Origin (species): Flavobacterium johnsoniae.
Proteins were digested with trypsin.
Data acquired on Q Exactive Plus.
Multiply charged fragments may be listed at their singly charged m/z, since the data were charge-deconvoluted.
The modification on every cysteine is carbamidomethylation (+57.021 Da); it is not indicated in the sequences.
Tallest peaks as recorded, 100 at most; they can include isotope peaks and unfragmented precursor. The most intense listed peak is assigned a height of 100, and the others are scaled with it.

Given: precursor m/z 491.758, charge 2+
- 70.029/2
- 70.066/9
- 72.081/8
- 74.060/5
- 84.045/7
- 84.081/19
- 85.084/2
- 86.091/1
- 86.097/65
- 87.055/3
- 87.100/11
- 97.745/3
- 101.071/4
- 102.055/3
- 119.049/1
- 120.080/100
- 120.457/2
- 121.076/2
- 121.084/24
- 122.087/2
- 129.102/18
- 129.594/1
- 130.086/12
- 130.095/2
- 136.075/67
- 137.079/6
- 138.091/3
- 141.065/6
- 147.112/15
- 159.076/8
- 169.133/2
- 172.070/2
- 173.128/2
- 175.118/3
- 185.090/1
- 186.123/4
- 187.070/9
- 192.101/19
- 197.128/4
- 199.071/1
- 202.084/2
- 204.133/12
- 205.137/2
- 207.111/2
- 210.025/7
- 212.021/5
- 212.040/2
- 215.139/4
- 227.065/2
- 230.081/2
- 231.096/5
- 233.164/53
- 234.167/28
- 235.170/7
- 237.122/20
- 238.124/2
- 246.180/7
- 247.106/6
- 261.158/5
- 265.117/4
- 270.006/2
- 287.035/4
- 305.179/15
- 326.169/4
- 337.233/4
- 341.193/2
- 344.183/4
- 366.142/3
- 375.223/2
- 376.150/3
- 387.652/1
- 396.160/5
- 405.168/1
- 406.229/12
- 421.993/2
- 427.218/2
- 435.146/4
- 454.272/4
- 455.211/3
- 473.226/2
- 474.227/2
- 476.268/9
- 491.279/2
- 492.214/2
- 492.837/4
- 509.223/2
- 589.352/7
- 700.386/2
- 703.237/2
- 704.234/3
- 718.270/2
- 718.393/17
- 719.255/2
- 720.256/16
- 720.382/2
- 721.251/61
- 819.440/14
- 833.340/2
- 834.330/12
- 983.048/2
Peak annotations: 147.112 [y(1) +K], 246.180 [y(2) +V], 375.223 [y(3) +E], 476.268 [y(4) +T], 589.352 [y(5) +I], 718.393 [y(6) +E], 819.440 [y(7) +T], 265.117 [b(2) +YT], 129.102 [y(1)-H2O], 130.086 [y(1)-NH3], 700.386 [y(6)-H2O], 247.106 [b(2)-H2O], 376.150 [b(3)-H2O], 237.122 [a(2)], 72.081 [Imm-V], 74.060 [Imm-T], 84.045 [Imm-E-H2O], 84.081 [Imm-K-NH3], 86.097 [Imm-L/I], 102.055 [Imm-E], 136.075 [Imm-Y], 85.084 [Imm-K-NH3 M+1], 87.100 [Imm-L/I M+1], 137.079 [Imm-Y M+1], 238.124 [a(2) M+1]
Best match: YTEITEVK
ID confidence: 99%
Alternatives: -
Modifications: none | Bonds covered: 7 of 7 | Measured neutral mass: 981.501 Da | Order not shown by the fragments: none